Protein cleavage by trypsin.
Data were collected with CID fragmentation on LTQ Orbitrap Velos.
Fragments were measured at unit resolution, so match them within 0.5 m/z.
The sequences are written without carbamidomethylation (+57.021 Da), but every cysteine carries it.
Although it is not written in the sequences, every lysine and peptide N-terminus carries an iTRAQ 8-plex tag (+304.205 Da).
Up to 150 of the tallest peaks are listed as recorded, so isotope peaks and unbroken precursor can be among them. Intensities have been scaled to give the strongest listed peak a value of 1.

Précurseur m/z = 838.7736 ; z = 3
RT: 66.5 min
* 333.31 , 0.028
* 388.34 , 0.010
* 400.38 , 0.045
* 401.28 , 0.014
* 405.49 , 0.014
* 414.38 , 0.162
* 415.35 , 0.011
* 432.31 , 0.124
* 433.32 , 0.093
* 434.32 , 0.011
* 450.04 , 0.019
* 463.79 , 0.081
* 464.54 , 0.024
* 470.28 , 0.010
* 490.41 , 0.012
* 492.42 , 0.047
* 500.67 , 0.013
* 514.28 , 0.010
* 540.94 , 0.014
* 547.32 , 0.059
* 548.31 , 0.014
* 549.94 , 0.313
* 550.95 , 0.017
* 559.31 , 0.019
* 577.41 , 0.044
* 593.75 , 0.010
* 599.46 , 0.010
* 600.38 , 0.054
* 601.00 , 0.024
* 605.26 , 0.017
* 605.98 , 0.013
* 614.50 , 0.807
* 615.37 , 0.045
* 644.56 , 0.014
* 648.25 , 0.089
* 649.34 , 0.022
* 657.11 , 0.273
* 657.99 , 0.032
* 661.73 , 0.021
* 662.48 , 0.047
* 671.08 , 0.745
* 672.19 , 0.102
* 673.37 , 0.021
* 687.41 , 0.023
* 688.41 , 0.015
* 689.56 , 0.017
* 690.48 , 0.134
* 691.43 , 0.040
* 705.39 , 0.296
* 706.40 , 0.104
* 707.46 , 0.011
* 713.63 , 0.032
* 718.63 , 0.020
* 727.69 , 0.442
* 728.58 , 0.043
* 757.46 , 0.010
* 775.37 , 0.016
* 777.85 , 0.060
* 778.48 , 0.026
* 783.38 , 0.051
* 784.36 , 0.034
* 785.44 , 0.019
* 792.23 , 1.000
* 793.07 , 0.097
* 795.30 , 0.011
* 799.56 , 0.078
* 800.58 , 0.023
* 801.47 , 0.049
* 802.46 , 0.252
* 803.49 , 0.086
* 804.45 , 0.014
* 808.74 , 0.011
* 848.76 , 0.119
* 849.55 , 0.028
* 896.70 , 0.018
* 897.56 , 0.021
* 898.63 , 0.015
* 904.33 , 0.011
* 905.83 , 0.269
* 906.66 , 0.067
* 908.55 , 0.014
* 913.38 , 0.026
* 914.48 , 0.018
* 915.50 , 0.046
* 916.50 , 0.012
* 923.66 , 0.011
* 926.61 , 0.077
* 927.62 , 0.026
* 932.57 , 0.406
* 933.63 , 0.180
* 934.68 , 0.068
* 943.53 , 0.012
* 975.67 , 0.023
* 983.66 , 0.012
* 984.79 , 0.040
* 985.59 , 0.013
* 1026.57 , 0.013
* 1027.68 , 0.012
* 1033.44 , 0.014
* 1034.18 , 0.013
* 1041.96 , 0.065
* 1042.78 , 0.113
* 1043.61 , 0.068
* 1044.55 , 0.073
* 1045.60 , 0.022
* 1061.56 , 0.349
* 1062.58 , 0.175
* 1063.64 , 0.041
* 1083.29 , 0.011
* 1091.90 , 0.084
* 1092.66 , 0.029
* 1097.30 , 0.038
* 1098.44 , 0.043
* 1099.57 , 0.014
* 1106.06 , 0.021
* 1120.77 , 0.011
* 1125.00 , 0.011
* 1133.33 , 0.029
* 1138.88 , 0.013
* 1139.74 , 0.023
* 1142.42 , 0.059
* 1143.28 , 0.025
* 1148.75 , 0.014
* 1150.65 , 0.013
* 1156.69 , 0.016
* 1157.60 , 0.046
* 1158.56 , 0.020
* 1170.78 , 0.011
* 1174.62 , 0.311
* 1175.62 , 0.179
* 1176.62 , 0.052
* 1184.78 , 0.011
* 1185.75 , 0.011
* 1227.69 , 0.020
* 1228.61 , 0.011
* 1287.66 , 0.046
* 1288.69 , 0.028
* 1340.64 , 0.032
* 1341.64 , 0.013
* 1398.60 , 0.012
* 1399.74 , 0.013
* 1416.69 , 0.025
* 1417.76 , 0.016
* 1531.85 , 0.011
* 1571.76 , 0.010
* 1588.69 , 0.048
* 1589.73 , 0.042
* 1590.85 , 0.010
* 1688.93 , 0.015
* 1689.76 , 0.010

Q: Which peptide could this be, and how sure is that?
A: QGSLHVGDEILEINGTDVTGR, 99%

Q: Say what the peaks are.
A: 333.31 = y(3); 414.38 = b(5)++ or y(4)-H2O; 432.31 = y(4); 463.79 = b(6)++; 492.42 = b(7)++; 547.32 = y(5); 548.31 = y(5) M+1; 549.94 = b(8)++; 577.41 = b(3); 614.50 = b(9)++; 648.25 = y(6); 649.34 = y(6) M+1; 671.08 = b(10)++; 687.41 = y(7)-H2O; 690.48 = b(4); 691.43 = b(4) M+1; 705.39 = y(7); 706.40 = y(7) M+1; 727.69 = b(11)++; 792.23 = b(12)++; 799.56 = a(5); 801.47 = y(8)-H2O; 802.46 = y(8)-NH3; 803.49 = y(8)-NH3 M+1; 848.76 = b(13)++; 905.83 = b(14)++; 915.50 = y(9)-NH3; 916.50 = y(9)-NH3 M+1; 926.61 = b(6); 927.62 = b(6) M+1; 932.57 = y(9); 933.63 = y(9) M+1; 984.79 = b(16)++; 1044.55 = y(10)-NH3; 1045.60 = y(10)-NH3 M+1; 1061.56 = y(10); 1062.58 = y(10) M+1; 1091.90 = b(18)++; 1157.60 = y(11)-NH3; 1158.56 = y(11)-NH3 M+1; 1174.62 = y(11); 1175.62 = y(11) M+1; 1287.66 = y(12); 1288.69 = y(12) M+1; 1340.64 = b(10); 1341.64 = b(10) M+1; 1416.69 = y(13); 1417.76 = y(13) M+1

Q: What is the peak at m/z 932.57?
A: m/z 932.57 is y(9): the last 9 residues (INGTDVTGR), charge 1+.